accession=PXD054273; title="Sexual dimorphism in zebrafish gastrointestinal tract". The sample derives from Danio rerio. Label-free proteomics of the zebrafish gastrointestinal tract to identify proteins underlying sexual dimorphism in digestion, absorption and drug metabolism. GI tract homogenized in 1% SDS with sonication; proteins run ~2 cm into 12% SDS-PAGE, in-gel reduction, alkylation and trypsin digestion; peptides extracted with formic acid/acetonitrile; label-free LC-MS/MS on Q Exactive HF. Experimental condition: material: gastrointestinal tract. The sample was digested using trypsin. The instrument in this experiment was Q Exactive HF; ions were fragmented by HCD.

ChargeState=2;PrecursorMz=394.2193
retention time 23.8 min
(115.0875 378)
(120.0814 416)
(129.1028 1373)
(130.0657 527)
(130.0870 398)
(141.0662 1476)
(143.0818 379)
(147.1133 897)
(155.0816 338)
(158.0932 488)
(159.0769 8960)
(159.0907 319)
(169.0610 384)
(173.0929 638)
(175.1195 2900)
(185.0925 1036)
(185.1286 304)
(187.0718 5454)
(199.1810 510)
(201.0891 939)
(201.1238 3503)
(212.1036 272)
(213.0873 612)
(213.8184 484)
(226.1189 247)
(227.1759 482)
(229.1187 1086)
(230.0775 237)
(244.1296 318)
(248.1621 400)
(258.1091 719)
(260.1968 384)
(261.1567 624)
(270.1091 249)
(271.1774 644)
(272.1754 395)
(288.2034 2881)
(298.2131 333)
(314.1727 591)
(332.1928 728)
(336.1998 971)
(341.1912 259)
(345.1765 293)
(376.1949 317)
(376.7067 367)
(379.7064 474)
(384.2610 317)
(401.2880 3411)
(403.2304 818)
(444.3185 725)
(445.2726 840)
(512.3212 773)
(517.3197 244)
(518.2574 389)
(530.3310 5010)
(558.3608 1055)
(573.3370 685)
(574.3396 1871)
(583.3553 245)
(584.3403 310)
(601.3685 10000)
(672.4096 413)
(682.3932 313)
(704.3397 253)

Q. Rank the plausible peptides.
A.
* DAAELLR, almost certain

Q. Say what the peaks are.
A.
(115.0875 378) [internal-AA-CO]
(120.0814 416) [?]
(129.1028 1373) [?]
(130.0657 527) [?]
(130.0870 398) [?]
(141.0662 1476) [?]
(143.0818 379) [internal-AA]
(147.1133 897) [?]
(155.0816 338) [?]
(158.0932 488) [y1-NH3]
(159.0769 8960) [a2]
(159.0907 319) [?]
(169.0610 384) [b2-H2O]
(173.0929 638) [internal-AE-CO]
(175.1195 2900) [y1]
(185.0925 1036) [?]
(185.1286 304) [?]
(187.0718 5454) [b2]
(199.1810 510) [internal-LL-CO]
(201.0891 939) [internal-AE]
(201.1238 3503) [?]
(212.1036 272) [?]
(213.0873 612) [?]
(213.8184 484) [?]
(226.1189 247) [?]
(227.1759 482) [internal-LL]
(229.1187 1086) [?]
(230.0775 237) [?]
(244.1296 318) [?]
(248.1621 400) [?]
(258.1091 719) [b3]
(260.1968 384) [?]
(261.1567 624) [?]
(270.1091 249) [?]
(271.1774 644) [y2-NH3]
(272.1754 395) [?]
(288.2034 2881) [y2]
(298.2131 333) [?]
(314.1727 591) [internal-AEL]
(332.1928 728) [?]
(336.1998 971) [?]
(341.1912 259) [?]
(345.1765 293) [?]
(376.1949 317) [?]
(376.7067 367) [?]
(379.7064 474) [?]
(384.2610 317) [y3-NH3]
(401.2880 3411) [y3]
(403.2304 818) [?]
(444.3185 725) [?]
(445.2726 840) [?]
(512.3212 773) [y4-H2O]
(517.3197 244) [?]
(518.2574 389) [?]
(530.3310 5010) [y4]
(558.3608 1055) [?]
(573.3370 685) [?]
(574.3396 1871) [?]
(583.3553 245) [y5-H2O]
(584.3403 310) [y5-NH3]
(601.3685 10000) [y5]
(672.4096 413) [y6]
(682.3932 313) [?]
(704.3397 253) [?]

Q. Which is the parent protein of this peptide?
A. Cholesterol 24-hydroxylase (cyp46a1.4, Q7SXY7), residues 194 to 200.